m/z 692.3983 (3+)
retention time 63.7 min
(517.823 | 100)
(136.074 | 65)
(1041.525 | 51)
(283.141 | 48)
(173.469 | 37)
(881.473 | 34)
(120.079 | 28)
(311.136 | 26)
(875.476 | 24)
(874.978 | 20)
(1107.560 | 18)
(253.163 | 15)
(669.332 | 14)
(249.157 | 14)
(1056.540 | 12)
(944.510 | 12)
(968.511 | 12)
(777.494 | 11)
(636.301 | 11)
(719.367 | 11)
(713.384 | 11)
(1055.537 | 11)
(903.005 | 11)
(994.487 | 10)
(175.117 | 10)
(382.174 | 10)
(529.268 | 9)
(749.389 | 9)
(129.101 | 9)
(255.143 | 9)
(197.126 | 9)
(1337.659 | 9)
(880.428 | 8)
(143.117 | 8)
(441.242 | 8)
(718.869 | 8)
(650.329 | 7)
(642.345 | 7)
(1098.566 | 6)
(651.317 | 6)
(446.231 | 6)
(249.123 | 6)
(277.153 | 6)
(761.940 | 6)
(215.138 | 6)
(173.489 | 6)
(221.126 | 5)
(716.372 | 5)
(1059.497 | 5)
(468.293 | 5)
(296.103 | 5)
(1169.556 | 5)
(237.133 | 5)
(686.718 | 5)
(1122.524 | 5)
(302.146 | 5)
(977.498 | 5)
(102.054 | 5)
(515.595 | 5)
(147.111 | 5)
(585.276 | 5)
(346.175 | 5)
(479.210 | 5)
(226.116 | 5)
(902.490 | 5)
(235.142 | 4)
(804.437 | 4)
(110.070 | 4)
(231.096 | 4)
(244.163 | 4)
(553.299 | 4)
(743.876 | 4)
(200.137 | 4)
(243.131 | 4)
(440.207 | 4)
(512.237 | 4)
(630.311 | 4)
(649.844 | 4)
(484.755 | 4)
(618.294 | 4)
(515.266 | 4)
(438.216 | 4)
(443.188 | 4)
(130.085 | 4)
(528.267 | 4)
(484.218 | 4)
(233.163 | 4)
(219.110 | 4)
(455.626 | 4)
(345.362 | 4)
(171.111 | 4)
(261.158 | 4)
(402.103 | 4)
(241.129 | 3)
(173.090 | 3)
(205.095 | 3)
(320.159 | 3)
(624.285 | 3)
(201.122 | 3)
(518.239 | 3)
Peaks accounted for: 175.117 y1 +R, 468.293 y4 +PVP, 777.494 y7 +PVI, 517.823 y9²⁺ +TR, 761.940 y13²⁺, 874.978 y15²⁺ +PE, 171.111 b1 +(+57.02)-L, 553.299 b4 +RPE, 277.153 b4²⁺, 716.372 b5 +Y, 1041.525 b8 +PID, 649.844 b10²⁺ +TR, 804.437 b13²⁺ +PVI, 902.490 b15²⁺ +PV, 255.143 y2-NH3, 944.510 y16-NH3²⁺, 143.117 a1, 686.718 p-NH3³⁺, 102.054 immonium E, 136.074 immonium Y, 875.476 y15²⁺ 13C
Shortlist: {"(+57.02)-LRPEYPIDTRPVIPVPR": "tentative, 60%", "LRPE(+57.02)YPIDTRPVIPVPR": "doubtful, 10%", "other": "doubtful, 30%"}
The doubt is over which residue is modified.
Observed mass: 2074.173 Da

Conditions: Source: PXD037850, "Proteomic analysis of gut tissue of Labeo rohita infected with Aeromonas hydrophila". The sample was obtained from Labeo rohita. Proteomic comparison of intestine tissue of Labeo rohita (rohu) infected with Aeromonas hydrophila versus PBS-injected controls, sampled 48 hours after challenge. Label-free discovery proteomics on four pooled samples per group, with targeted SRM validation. Conditions of this sample: material: intestine tissue; treatment: vehicle (PBS injection); time: 48 hours post infection. The enzyme used for digestion was trypsin. Precursors were fragmented using HCD; instrument: Orbitrap Fusion.